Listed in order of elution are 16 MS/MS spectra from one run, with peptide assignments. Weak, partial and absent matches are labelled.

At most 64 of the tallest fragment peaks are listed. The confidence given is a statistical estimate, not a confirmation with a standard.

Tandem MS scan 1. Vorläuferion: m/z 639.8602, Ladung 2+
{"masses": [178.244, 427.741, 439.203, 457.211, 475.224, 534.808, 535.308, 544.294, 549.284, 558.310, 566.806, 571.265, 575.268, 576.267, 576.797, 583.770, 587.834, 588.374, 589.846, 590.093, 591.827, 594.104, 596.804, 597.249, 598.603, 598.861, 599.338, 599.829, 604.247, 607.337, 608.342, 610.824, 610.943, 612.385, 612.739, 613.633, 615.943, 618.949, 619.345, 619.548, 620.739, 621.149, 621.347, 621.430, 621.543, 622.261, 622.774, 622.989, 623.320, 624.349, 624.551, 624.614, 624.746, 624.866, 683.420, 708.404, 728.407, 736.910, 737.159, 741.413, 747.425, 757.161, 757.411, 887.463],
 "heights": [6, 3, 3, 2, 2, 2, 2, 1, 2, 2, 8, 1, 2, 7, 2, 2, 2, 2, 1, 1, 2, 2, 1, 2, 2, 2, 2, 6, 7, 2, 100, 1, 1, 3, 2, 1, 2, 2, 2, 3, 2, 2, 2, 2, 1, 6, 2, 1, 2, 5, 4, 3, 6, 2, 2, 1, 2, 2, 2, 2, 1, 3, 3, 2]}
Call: not identified

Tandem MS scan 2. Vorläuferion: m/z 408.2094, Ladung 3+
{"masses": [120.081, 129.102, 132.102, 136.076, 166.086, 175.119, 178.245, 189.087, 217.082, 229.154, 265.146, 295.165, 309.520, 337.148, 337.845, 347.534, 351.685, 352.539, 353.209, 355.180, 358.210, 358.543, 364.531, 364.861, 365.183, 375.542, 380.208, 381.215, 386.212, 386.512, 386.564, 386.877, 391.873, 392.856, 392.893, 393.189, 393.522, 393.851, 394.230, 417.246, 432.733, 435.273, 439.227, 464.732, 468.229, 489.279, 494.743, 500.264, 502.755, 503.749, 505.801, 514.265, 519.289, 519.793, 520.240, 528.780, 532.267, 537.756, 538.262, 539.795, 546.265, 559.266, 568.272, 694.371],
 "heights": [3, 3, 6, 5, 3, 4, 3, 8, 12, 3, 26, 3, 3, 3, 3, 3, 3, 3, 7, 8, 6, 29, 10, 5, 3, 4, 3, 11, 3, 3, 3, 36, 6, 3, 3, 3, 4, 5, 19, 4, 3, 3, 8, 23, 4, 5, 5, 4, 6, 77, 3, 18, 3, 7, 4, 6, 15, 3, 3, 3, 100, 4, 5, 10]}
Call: not identified

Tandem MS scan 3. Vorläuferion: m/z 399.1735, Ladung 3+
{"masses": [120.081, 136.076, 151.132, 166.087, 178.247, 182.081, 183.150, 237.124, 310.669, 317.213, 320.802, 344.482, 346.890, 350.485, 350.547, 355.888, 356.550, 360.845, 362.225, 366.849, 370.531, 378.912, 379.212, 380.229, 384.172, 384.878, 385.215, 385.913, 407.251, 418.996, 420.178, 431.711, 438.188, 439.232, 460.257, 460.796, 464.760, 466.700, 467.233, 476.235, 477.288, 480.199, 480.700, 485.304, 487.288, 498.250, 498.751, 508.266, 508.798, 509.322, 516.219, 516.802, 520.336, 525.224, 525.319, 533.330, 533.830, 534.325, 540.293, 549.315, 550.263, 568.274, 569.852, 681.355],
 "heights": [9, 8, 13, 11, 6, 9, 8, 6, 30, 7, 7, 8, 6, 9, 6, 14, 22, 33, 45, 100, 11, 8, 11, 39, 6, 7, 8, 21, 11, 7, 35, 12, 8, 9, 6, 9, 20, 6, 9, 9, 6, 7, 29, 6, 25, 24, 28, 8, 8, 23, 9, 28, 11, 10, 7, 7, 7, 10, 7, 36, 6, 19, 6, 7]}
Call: unassigned

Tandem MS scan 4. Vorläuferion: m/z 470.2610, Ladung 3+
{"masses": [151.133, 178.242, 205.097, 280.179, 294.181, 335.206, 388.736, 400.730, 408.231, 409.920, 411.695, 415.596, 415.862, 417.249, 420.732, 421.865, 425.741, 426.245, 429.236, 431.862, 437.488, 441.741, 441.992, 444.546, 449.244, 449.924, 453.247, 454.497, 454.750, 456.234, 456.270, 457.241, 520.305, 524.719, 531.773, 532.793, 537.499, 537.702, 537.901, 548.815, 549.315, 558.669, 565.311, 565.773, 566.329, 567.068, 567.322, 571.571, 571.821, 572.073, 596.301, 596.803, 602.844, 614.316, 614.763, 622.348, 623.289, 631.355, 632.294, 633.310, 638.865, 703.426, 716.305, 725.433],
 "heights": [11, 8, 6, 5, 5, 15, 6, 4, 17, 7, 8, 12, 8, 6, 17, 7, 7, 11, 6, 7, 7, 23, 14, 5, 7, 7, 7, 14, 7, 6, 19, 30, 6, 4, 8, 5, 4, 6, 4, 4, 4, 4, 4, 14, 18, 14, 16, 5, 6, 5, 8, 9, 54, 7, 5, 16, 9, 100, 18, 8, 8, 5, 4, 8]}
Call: FGGSRAGPLSGKKF, confident, 98%
Peaks accounted for:
205.10	b2
294.18	y2
388.74	y7²⁺
417.25	y8²⁺
566.33	y5
602.84	y12²⁺
622.35	b13²⁺
631.36	y13²⁺
633.31	b7

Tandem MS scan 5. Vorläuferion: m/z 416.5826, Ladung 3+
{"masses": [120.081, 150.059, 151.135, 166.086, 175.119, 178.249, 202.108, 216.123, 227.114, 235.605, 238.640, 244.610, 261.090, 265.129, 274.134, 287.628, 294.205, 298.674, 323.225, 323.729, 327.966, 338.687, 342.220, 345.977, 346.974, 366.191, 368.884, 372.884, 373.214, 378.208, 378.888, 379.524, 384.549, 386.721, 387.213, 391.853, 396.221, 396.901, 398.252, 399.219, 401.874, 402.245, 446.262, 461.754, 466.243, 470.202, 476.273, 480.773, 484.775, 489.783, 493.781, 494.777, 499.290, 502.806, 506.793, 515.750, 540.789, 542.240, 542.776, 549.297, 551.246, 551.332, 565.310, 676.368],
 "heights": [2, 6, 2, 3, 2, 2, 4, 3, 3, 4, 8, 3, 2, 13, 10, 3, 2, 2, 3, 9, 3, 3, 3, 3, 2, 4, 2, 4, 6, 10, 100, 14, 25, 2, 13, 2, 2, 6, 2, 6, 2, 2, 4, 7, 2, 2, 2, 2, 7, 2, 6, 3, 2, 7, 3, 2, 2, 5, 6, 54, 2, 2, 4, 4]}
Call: SRLGLRYNRL, fairly confident, 90%
Peaks accounted for:
227.11	b2-NH3
342.22	b6²⁺
402.25	y3
446.26	y7²⁺
480.77	b8²⁺
502.81	y8²⁺
565.31	y4

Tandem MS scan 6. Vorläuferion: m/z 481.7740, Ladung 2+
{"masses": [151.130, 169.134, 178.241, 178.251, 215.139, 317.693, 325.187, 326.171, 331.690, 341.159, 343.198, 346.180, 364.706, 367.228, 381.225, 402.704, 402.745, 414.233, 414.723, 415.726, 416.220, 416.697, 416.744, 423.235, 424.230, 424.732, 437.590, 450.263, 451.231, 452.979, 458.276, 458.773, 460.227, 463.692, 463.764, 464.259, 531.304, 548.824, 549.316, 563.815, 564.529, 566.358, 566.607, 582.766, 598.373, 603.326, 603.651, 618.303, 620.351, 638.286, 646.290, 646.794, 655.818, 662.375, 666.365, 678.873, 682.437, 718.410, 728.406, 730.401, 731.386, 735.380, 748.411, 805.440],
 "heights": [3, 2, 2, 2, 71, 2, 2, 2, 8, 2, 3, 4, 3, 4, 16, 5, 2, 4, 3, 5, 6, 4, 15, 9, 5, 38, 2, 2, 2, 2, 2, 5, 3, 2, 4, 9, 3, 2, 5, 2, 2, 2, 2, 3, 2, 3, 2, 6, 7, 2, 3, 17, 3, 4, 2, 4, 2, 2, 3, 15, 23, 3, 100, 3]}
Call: QLHGIAQPV, fairly confident, 90%
Peaks accounted for:
215.14	y2
325.19	y3-H2O
326.17	y3-NH3
343.20	y3
414.23	y4
414.72	b8-NH3²⁺
423.24	b8²⁺
531.30	b5-H2O
549.32	b5
603.33	b6-NH3
620.35	b6
730.40	b7-H2O
731.39	b7-NH3
748.41	b7

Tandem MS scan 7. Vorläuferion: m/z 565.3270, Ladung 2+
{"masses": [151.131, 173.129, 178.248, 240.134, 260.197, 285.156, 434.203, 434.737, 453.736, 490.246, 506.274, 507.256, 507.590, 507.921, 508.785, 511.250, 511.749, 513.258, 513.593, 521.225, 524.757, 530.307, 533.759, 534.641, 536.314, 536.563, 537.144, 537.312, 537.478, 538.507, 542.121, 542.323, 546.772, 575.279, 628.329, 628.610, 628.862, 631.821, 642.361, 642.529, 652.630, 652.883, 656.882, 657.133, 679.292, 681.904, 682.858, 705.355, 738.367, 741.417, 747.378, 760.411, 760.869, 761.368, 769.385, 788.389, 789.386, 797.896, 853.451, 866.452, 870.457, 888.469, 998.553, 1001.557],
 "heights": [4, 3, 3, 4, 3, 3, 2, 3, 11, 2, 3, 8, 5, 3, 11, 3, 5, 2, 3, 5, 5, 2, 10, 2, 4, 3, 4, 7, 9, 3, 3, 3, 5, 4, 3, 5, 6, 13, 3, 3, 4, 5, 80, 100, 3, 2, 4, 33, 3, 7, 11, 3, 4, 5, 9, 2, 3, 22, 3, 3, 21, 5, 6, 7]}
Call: KLQEEIEKI, leaning, 80%; alternatively KLEEQLEKI, doubtful, 10%
Another sequence also explains some of the peaks.
Peaks accounted for for the leading candidate:
260.20	y2
628.33	b5
741.42	b6
760.41	y6
870.46	b7
888.47	y7
998.55	b8
1001.56	y8

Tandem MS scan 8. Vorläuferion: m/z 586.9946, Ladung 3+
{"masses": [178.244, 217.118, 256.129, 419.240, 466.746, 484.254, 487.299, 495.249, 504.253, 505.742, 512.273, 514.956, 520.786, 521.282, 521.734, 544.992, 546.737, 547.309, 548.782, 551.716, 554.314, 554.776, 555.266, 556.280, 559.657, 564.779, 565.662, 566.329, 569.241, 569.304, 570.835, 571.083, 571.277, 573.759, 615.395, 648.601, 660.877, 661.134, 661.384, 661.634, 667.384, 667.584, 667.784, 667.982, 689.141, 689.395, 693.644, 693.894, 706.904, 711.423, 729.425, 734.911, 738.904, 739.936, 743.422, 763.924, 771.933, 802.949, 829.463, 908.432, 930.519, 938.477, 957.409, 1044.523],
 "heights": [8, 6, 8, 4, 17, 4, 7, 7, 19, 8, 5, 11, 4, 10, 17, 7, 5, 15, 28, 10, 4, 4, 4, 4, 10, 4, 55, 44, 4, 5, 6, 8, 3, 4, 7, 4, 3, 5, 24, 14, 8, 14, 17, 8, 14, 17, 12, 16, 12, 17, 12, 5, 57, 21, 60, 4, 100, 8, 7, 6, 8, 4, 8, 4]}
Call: not identified

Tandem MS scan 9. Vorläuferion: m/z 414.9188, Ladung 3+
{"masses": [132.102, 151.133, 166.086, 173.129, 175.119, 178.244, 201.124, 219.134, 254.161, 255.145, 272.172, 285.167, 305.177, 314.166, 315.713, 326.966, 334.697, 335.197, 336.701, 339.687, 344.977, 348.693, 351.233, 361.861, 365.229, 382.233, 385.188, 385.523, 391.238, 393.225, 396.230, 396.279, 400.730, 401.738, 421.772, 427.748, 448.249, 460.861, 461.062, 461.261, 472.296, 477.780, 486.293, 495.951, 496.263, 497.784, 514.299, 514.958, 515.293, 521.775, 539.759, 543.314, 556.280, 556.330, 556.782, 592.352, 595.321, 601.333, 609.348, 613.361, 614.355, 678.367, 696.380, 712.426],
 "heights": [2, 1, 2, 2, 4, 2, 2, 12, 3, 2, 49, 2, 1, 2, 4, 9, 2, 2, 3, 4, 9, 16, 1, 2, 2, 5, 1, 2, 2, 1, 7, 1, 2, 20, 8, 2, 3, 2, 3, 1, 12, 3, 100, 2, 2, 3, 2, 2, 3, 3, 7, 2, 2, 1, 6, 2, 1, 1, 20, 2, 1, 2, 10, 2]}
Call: no peptide assigned
Several fragments fit a peptide of similar m/z: GRAPGGLSL [z=2] - y1 132.10, y2 219.13, b3 285.17, b6 496.26, y6 543.31, b7 609.35, y7 614.36, b8 696.38

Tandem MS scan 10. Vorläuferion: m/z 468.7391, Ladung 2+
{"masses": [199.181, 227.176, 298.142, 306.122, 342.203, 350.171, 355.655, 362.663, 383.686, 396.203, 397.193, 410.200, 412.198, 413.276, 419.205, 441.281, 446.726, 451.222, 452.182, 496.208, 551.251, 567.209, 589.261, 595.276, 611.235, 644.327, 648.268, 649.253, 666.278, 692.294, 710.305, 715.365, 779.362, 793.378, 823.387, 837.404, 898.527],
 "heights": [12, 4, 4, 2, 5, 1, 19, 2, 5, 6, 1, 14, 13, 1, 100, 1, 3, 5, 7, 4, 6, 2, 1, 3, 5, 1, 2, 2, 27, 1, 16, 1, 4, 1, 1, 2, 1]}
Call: LIDGSTLSM, fairly confident, 95%
Peaks accounted for:
199.18	a2
227.18	b2
342.20	b3
350.17	y3
451.22	y4
595.28	y6
692.29	y7-H2O
710.31	y7
823.39	y8

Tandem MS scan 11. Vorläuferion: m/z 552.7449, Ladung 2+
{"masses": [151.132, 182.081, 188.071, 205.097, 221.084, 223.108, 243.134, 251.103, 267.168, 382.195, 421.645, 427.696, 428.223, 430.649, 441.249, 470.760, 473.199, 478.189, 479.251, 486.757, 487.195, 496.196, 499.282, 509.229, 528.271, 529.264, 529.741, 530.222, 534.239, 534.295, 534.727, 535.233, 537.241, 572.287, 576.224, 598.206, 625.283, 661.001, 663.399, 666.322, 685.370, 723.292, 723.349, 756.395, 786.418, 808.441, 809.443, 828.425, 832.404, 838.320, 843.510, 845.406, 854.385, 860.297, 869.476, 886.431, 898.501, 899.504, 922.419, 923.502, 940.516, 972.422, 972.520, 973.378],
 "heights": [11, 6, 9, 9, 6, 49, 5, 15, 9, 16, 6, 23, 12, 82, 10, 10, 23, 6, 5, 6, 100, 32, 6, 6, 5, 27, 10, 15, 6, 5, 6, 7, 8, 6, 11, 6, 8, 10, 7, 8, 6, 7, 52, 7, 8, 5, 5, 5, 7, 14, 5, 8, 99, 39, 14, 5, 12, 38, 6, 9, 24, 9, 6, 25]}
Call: no reliable match

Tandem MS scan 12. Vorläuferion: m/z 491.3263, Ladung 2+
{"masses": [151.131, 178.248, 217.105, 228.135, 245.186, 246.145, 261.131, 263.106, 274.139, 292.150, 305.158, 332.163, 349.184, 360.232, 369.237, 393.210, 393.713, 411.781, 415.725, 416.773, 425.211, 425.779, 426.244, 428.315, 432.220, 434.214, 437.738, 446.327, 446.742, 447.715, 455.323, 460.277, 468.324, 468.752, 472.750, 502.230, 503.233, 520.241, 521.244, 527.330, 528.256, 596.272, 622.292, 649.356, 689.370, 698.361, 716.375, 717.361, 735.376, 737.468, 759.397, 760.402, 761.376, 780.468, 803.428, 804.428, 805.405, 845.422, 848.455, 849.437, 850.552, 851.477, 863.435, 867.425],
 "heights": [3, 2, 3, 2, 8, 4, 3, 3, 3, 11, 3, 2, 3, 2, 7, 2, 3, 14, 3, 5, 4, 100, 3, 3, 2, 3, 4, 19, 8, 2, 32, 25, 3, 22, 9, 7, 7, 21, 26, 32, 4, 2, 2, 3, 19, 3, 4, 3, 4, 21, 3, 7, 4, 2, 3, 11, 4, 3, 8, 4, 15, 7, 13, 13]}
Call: SRLGLPLLL, tentative, 50%
Peaks accounted for:
245.19	y2
360.23	b7-H2O²⁺
369.24	b7²⁺
416.77	b8-H2O²⁺
425.78	b8²⁺
455.32	y4
527.33	b5
737.47	b7
850.55	b8

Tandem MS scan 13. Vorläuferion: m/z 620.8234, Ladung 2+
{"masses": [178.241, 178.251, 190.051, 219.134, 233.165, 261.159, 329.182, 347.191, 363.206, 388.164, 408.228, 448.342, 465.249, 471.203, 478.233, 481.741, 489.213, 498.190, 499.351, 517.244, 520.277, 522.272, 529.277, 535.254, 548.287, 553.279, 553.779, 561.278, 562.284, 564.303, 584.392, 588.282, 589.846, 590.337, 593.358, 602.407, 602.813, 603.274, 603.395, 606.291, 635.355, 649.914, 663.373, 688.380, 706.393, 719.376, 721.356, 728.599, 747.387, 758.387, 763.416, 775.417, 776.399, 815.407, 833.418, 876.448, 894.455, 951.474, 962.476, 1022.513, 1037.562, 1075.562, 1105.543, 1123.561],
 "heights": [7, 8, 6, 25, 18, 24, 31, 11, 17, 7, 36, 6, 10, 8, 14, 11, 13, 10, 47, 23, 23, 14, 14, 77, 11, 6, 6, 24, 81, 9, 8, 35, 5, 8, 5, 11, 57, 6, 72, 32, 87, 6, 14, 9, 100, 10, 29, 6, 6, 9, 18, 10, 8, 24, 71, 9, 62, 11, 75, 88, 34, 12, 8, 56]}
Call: FLFGGLAGMGATV, confident, 99%
Peaks accounted for:
219.13	y2
233.17	a2
261.16	b2
329.18	y4-H2O
347.19	y4
408.23	b3
465.25	b4
478.23	y5
517.24	y6-H2O
522.27	b5
535.25	y6
588.28	y7-H2O
606.29	y7
635.36	b6
688.38	b7-H2O
706.39	b7
719.38	y8
758.39	y9-H2O
763.42	b8
776.40	y9
815.41	y10-H2O
833.42	y10
876.45	b9-H2O
894.46	b9
951.47	b10
962.48	y11-H2O
1022.51	b11
1075.56	y12-H2O
1105.54	b12-H2O
1123.56	b12

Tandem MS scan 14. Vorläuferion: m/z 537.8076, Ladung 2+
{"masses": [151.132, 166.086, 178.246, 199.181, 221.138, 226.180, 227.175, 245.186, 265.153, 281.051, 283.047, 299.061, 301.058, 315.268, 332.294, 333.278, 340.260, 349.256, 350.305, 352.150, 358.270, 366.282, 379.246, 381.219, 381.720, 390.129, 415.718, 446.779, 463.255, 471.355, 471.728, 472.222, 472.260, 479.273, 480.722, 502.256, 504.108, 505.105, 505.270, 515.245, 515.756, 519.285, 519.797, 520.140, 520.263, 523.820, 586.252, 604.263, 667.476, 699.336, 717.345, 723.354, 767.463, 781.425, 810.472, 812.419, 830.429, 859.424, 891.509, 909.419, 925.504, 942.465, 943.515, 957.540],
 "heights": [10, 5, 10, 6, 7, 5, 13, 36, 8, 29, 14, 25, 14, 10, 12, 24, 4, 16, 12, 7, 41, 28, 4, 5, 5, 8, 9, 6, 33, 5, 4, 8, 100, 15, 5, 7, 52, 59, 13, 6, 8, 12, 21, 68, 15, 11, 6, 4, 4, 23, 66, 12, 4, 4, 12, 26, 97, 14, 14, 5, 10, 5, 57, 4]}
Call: no reliable match

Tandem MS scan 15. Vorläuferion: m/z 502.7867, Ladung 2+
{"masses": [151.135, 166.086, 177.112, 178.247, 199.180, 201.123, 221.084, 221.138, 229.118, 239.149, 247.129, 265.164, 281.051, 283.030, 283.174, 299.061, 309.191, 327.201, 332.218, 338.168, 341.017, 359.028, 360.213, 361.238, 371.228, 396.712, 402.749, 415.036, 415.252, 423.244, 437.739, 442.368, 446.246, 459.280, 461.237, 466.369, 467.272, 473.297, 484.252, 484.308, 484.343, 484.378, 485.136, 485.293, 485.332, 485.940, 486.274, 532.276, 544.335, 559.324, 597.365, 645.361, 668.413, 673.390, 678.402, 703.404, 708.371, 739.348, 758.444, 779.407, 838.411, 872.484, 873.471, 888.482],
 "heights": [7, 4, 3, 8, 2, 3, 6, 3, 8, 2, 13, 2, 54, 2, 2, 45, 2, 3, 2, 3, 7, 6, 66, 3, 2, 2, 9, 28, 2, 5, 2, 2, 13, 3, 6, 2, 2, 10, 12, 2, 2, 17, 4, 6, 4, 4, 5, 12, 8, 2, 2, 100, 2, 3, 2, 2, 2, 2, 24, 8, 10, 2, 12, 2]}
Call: VFDVALLDL, fairly confident, 90%
Peaks accounted for:
229.12	y2-H2O
247.13	y2
360.21	y3
461.24	b4
473.30	y4
532.28	b5
544.34	y5
645.36	b6
758.44	b7
873.47	b8

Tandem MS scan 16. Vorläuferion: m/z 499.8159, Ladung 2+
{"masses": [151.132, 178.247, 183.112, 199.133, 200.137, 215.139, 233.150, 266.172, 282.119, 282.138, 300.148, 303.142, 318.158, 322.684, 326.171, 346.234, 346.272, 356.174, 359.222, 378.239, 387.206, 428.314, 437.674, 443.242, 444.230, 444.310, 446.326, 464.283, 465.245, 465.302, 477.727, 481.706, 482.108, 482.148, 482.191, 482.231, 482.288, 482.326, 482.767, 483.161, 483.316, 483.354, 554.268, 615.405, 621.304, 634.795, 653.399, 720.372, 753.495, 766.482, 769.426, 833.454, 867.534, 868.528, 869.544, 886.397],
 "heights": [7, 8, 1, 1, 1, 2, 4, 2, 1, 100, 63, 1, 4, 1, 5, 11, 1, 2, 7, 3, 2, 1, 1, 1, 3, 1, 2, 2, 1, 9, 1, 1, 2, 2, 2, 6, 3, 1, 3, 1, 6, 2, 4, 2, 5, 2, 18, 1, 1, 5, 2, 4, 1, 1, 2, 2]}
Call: NLLQALITL, doubtful, 25%; alternatively VLLQAQLTL, doubtful, 15%; alternatively LGLVGVNLTL, doubtful, 10%
Another sequence also explains some of the peaks.
Peaks accounted for for the leading candidate:
200.14	a2
215.14	y2-H2O
233.15	y2
346.23	y3
653.40	b6
766.48	b7
867.53	b8
Apparently also in the isolation window: SAAPFFVLF [z=2] - y3 378.24, b6 621.30, b7 720.37, y6 769.43, b8 833.45

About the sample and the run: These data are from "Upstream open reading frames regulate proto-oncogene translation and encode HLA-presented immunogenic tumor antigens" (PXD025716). Source species: Homo sapiens. Conditions of this sample: material: CD34-enriched hematopoietic progenitor cells from mobilized blood; clinical group: benign (no hematological malignancy); extract: HLA class I peptides (W6/32 immunoaffinity); method: nano-LC-MS/MS, Orbitrap Fusion Lumos, CID, positive. Digestion protocol: none (no protease). The fragmentation method was CID.